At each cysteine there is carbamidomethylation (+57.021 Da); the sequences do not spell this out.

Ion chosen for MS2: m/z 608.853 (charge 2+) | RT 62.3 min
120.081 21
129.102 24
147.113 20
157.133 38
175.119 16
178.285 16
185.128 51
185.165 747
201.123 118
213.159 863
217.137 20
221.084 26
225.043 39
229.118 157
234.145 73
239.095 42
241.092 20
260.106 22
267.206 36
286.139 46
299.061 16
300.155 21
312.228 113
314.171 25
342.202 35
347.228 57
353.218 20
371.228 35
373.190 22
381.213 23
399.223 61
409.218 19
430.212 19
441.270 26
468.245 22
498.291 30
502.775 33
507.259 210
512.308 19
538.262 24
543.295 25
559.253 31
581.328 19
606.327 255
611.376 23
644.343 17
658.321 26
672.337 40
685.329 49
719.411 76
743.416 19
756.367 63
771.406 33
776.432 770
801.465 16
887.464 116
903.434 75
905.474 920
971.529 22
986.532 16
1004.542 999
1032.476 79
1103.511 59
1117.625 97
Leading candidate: VLVEGIVCISK
Conf.: 99%
Mods: only the fixed ones
Elemental formula: C54H97N13O16S
Monoisotopic mass: 1215.6897 Da
Matched intensity: 84%
Bonds covered: 10 of 10
Neutral mass: 1215.691 Da
Residues the ladder does not order: none
Peak labels: y1 (147.113), y2 (234.145), y3 (347.228), y4 (507.259), y5 (606.327), y6 (719.411), y7 (776.432), y8 (905.474), y9 (1004.542), y9++ (502.775), y10 (1117.625), b2 (213.159), b3 (312.228), b4 (441.270), b5 (498.291), b6 (611.376), y1-H2O (129.102), y8-H2O (887.464), y9-H2O (986.532), a2 (185.165), int. IS (201.123), int. VE (229.118), int. VC (260.106), int. VEG (286.139), int. EGI (300.155), int. LVE (342.202), int. IVC (373.190), int. LVEG (399.223), int. GIVC (430.212)

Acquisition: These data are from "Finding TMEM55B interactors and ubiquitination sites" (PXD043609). The origin of the sample is Homo sapiens. Sample details: strain: U2OS; material: cells; genotype: overexpression of TMEM55B-GFP; extract: GFP immunoprecipitation, gel bands. The digestion used trypsin. Data were collected with HCD fragmentation on Orbitrap Fusion Lumos.